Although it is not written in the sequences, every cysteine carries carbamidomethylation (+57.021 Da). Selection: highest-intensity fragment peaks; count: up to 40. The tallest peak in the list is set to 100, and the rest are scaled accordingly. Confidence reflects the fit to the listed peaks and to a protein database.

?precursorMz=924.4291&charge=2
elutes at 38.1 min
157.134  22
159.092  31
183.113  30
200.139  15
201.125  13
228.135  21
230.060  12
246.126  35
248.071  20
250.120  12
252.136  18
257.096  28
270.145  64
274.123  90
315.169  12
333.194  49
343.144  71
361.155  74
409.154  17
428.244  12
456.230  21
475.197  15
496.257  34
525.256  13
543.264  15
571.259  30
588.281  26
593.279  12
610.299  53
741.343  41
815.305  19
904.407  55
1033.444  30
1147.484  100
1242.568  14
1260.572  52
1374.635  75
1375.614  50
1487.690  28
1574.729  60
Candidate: ICSLNLNEYMNYWK
Estimated confidence: 99%
Calculated mass: 1846.8382 Da
Error: +2.9 ppm
Share of listed intensity explained: 82%
Bond coverage: 11 of 13
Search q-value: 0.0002
Neutral mass: 1846.844 Da
Order not shown by the fragments: I1-C2, W13-K14
Matched peaks: 333.194 y2 | 496.257 y3 | 610.299 y4 | 741.343 y5 | 904.407 y6 | 1033.444 y7 | 1147.484 y8 | 1260.572 y9 | 1374.635 y10 | 1487.690 y11 | 1574.729 y12 | 274.123 b2 | 361.155 b3 | 588.281 b5 | 593.279 y4-NH3 | 1242.568 y9-H2O | 343.144 b3-H2O | 456.230 b4-H2O | 571.259 b5-NH3 | 246.126 a2 | 183.113 SL-H2O internal | 200.139 LN-CO internal | 201.125 SL internal | 228.135 LN internal | 230.060 CS-H2O internal | 248.071 CS internal | 315.169 SLN internal | 409.154 YMN internal | 475.197 CSLN internal | 159.092 Imm-W

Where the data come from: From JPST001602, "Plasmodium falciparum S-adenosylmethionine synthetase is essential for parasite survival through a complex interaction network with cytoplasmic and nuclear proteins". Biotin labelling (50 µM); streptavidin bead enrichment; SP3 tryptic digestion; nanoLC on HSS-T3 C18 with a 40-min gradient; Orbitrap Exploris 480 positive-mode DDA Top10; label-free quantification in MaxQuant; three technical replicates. Recorded for this sample: organism: Plasmodium falciparum; strain: NF54; extract: streptavidin pull-down of biotinylated proteins; method: nanoLC-MS/MS Orbitrap Exploris 480 DDA positive mode. Protease: trypsin. Dissociation method: HCD.